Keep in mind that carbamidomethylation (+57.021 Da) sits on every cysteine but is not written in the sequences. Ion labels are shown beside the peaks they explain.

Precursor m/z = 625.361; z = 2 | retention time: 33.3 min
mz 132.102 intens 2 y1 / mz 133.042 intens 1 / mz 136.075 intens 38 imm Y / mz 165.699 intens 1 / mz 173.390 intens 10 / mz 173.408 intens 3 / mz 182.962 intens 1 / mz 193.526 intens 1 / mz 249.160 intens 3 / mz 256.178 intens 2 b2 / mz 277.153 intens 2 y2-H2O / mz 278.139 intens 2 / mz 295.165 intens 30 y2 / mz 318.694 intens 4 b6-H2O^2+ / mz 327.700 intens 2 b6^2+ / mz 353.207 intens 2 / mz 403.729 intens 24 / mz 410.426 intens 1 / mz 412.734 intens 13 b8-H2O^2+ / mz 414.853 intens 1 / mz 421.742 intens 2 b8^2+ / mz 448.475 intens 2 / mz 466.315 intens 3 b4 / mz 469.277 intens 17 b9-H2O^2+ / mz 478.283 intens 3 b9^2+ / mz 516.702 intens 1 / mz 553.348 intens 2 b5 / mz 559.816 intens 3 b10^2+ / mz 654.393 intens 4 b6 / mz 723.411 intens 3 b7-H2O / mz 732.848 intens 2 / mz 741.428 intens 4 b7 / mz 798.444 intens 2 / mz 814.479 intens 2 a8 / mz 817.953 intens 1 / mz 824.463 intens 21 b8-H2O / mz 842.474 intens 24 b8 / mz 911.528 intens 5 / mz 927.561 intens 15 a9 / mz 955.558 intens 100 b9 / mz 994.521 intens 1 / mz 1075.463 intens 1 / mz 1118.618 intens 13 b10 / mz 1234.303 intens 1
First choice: RVPISTSTLYL
Reliability: 99%
Molecular formula: C57H96N14O17
Intensity explained: 82%
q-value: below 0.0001
From protein: PBP domain-containing protein (FEAC_05050, A0A0D8FYS0)
Protein positions: 122-132
Protein's organism: Ferrimicrobium acidiphilum
Observed mass: 1248.707 Da
Stretches of unproven order: R1-V2, P3-I4

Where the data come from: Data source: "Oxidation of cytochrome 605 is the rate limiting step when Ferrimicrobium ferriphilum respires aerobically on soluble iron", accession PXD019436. Origin (species): Ferrimicrobium acidiphilum DSM 19497. Experimental condition: run type: fraction series; strain: DSM 19497; material: cells; fraction: basic reverse phase fraction 11. Digestion protease: trypsin. Acquired on Orbitrap Fusion with HCD.